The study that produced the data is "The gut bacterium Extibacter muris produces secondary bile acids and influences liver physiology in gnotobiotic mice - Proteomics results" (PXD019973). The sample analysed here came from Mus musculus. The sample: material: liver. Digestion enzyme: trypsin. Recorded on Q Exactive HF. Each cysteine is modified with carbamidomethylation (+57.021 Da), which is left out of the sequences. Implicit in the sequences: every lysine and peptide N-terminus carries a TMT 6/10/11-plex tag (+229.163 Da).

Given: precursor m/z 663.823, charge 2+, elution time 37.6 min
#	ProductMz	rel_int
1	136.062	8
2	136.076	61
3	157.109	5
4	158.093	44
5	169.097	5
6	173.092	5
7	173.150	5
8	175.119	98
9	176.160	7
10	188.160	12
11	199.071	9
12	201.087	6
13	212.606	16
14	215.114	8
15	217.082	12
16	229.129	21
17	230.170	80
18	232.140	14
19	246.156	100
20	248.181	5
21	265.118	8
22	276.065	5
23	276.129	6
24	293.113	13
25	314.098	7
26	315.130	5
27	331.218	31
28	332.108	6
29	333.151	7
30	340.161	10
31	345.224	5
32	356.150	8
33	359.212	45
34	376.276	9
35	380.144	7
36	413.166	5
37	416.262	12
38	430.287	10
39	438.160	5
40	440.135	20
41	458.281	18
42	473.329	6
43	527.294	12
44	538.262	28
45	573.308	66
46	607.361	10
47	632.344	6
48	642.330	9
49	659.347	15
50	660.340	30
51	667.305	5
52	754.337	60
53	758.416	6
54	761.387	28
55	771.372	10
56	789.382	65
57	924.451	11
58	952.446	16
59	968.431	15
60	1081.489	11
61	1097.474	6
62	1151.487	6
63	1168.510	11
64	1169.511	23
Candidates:
- EVDSEYEAR [secure]
Chemical formula: C53[13C]4H88N13[15N]O22
Theoretical neutral mass: 1325.6302 Da
Explained intensity: 77%
Bonds covered: 8 of 8
Organism: Mus musculus
Residues whose order the peaks leave open: none
Interpreted peaks: {"175.119": "y1", "246.156": "y2", "538.262": "y4", "667.305": "y5", "754.337": "y6", "968.431": "y8", "359.212": "b1", "458.281": "b2", "573.308": "b3", "660.340": "b4", "789.382": "b5", "952.446": "b6", "1081.489": "b7", "157.109": "y1-H2O", "158.093": "y1-NH3", "229.129": "y2-NH3", "642.330": "b4-H2O", "771.372": "b5-H2O", "331.218": "a1", "430.287": "a2", "632.344": "a4", "761.387": "a5", "924.451": "a6", "173.092": "int(EA-CO)", "199.071": "int(SE-H2O)", "201.087": "int(EA)", "217.082": "int(SE)", "265.118": "int(EY-CO)", "293.113": "int(EY)", "314.098": "int(DSE-H2O)", "332.108": "int(DSE)", "380.144": "int(SEY)", "136.076": "immonium Y", "230.170": "cleaved tag"}